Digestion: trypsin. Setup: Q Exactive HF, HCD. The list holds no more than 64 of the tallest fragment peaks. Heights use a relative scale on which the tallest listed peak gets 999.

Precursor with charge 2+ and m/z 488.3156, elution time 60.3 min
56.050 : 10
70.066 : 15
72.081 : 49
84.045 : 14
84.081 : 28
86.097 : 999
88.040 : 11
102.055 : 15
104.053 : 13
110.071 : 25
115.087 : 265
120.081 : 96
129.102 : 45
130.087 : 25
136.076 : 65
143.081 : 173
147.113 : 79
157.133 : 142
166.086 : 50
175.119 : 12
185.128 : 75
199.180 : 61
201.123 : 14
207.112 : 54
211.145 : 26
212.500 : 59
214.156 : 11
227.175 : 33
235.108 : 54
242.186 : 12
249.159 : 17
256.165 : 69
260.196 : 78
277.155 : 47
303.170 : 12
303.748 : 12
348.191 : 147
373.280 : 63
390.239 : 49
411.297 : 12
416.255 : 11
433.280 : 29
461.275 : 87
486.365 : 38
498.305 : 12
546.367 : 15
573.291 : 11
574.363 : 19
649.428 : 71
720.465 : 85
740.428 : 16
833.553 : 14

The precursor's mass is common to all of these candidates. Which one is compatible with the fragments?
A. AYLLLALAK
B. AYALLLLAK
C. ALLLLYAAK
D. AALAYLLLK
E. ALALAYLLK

Option D, AALAYLLLK. b and y ions with a match: 5 for A, 2 for B, 3 for C, 9 for D and 6 for E.

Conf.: 99%
Fragment annotation: imm(K-NH3) 84.081, imm(L/I) 86.097, a2 115.087, y1-H2O 129.102, y1-NH3 130.087, imm(Y) 136.076, b2 143.081, y1 147.113, internal AL-CO 157.133, internal AL 185.128, internal LL-CO 199.180, internal AY-CO 207.112, internal LL 227.175, internal AY 235.108, y2-H2O 242.186, internal YL-CO 249.159, b3 256.165, y2 260.196, internal YL 277.155, internal LAY 348.191, y3 373.280, internal YLL 390.239, internal LAYL 461.275, y4 486.365, y5 649.428, y6 720.465, y7 833.553